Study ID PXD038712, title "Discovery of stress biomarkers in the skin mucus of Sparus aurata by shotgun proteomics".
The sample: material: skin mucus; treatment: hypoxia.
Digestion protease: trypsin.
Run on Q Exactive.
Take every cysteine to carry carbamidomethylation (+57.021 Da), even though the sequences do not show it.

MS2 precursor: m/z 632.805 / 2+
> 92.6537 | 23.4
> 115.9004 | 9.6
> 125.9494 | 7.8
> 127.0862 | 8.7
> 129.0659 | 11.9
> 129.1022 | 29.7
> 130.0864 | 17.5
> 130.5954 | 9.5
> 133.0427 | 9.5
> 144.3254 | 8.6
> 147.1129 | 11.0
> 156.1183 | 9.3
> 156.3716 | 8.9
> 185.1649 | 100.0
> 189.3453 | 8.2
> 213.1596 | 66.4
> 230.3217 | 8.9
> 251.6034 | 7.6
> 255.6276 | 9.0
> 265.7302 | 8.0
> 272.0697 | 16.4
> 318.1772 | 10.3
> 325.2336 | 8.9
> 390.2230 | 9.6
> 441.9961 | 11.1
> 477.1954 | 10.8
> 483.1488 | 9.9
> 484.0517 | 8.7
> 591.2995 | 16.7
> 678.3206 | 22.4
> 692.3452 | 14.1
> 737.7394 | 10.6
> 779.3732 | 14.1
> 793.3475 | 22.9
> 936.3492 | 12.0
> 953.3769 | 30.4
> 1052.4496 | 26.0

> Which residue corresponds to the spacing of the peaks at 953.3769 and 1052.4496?
The gap comes to 99.0727. The residue that fits is valine (V), residue mass 99.0684.

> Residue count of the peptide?
Its length is 11 residues.

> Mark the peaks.
129.1022: y(1)-H2O+; 130.0864: y(1)-NH3+; 133.0427: immonium C(cam); 147.1129: y(1)+; 185.1649: a(2)+; 213.1596: b(2)+; 318.1772: y(3)+; 477.1954: y(8)++; 591.2995: y(5)+; 678.3206: y(6)+; 793.3475: y(7)+; 936.3492: y(8)-NH3+; 953.3769: y(8)+; 1052.4496: y(9)+

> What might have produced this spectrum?
VIVCN(+0.98)SCIGNK
Assignment confidence: confident